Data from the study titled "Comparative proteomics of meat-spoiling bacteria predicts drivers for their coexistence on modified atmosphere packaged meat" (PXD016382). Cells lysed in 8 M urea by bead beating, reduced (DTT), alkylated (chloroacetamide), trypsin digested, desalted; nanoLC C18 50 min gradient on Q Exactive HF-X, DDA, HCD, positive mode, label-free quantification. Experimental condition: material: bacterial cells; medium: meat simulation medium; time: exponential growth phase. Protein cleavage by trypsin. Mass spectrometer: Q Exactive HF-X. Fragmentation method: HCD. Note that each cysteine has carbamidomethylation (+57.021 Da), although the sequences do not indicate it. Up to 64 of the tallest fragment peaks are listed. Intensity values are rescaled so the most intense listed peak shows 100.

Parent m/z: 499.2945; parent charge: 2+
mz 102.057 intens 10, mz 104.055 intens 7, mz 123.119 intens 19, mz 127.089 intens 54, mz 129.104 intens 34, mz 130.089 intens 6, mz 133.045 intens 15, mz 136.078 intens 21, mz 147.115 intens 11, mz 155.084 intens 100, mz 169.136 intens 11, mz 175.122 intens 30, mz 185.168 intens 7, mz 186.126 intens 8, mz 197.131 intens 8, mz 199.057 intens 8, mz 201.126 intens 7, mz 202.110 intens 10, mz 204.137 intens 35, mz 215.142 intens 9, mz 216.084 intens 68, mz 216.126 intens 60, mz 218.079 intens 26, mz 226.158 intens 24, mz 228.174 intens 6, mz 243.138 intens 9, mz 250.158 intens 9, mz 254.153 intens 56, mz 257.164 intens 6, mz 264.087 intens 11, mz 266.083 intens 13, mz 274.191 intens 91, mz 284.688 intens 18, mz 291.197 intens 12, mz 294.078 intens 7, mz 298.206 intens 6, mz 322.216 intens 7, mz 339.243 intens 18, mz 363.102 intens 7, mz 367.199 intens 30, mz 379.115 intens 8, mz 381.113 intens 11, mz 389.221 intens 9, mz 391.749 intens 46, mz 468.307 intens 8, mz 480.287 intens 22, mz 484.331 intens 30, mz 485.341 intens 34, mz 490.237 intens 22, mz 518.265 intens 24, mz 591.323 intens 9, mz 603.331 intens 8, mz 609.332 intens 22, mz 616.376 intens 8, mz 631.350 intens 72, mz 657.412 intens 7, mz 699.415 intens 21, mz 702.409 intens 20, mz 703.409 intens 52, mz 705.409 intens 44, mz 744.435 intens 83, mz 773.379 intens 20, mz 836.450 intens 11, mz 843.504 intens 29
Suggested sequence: GPVILEDVR, 0.99
Mods: none
Chemical formula: C44H76N12O14
Error: +14.1 ppm
Backbone bonds with an ion: 7 of 8
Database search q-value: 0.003
Observed mass: 996.574 Da
Stretches of unproven order: G1-P2
Annotation:
mz 102.057 intens 10 <imm(E)>, mz 104.055 intens 7 <none>, mz 123.119 intens 19 <none>, mz 127.089 intens 54 <a2>, mz 129.104 intens 34 <none>, mz 130.089 intens 6 <none>, mz 133.045 intens 15 <none>, mz 136.078 intens 21 <none>, mz 147.115 intens 11 <none>, mz 155.084 intens 100 <b2>, mz 169.136 intens 11 <none>, mz 175.122 intens 30 <y1>, mz 185.168 intens 7 <none>, mz 186.126 intens 8 <none>, mz 197.131 intens 8 <none>, mz 199.057 intens 8 <none>, mz 201.126 intens 7 <none>, mz 202.110 intens 10 <none>, mz 204.137 intens 35 <none>, mz 215.142 intens 9 <none>, mz 216.084 intens 68 <none>, mz 216.126 intens 60 <none>, mz 218.079 intens 26 <none>, mz 226.158 intens 24 <a3>, mz 228.174 intens 6 <none>, mz 243.138 intens 9 <none>, mz 250.158 intens 9 <none>, mz 254.153 intens 56 <b3>, mz 257.164 intens 6 <y2-NH3>, mz 264.087 intens 11 <none>, mz 266.083 intens 13 <none>, mz 274.191 intens 91 <y2>, mz 284.688 intens 18 <none>, mz 291.197 intens 12 <none>, mz 294.078 intens 7 <none>, mz 298.206 intens 6 <none>, mz 322.216 intens 7 <none>, mz 339.243 intens 18 <none>, mz 363.102 intens 7 <none>, mz 367.199 intens 30 <none>, mz 379.115 intens 8 <none>, mz 381.113 intens 11 <none>, mz 389.221 intens 9 <y3>, mz 391.749 intens 46 <none>, mz 468.307 intens 8 <none>, mz 480.287 intens 22 <none>, mz 484.331 intens 30 <none>, mz 485.341 intens 34 <none>, mz 490.237 intens 22 <none>, mz 518.265 intens 24 <y4>, mz 591.323 intens 9 <none>, mz 603.331 intens 8 <none>, mz 609.332 intens 22 <none>, mz 616.376 intens 8 <none>, mz 631.350 intens 72 <y5>, mz 657.412 intens 7 <none>, mz 699.415 intens 21 <none>, mz 702.409 intens 20 <none>, mz 703.409 intens 52 <none>, mz 705.409 intens 44 <none>, mz 744.435 intens 83 <y6>, mz 773.379 intens 20 <none>, mz 836.450 intens 11 <none>, mz 843.504 intens 29 <y7>